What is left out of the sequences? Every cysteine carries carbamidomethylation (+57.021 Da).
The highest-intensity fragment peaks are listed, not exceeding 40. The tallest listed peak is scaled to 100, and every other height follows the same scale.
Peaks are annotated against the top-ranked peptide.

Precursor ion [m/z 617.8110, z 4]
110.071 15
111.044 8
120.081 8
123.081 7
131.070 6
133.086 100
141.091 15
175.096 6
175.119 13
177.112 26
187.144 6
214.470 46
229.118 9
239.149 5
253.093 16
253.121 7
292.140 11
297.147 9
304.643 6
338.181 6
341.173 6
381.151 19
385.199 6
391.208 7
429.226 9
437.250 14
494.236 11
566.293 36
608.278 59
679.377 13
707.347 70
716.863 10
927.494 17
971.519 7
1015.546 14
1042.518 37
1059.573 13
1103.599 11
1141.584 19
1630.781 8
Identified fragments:
707.35  b6
608.28  b5
1042.52  y8
566.29  y4
1141.58  y9
381.15  b3
927.49  y7
253.09  b2
110.07  Imm-H
437.25  y3
175.12  y1
679.38  y5
494.24  b4
292.14  int(PGH)
716.86  y12++
229.12  int(ID)
1630.78  y14-H2O
120.08  Imm-F
391.21  int(PGHV)
338.18  y2
304.64  b5++
Interpretation: DHQLNVIDTPGHVDFTIEVYR, 0.99
PTMs: none
Molecular formula: C110H166N30O35
Calculated mass: 2467.2132 Da
Precursor mass error: +0.7 ppm
Explained intensity: 57%
Backbone bonds with an ion: 14 of 20
Protein: Elongation factor G 1 (fusA, P28371)
Residues: 72-92
Protein's organism: Synechocystis sp.
Measured neutral mass: 2467.215 Da

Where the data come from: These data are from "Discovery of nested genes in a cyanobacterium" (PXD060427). The analysed material came from Synechocystis sp. PCC 6803. Conditions of this sample: strain: PCC 6803 wild type; material: cells; genotype: wild type carrying rhamnose-inducible FLAG-tagged protein plasmid; medium: CD medium, high-density cultivation; time: 24 h after rhamnose induction; extract: anti-FLAG co-immunoprecipitation eluate. Proteolysis: trypsin. Instrument: Q Exactive HF. Processing: isotope clusters collapsed and converted to charge 1; other peaks left as measured.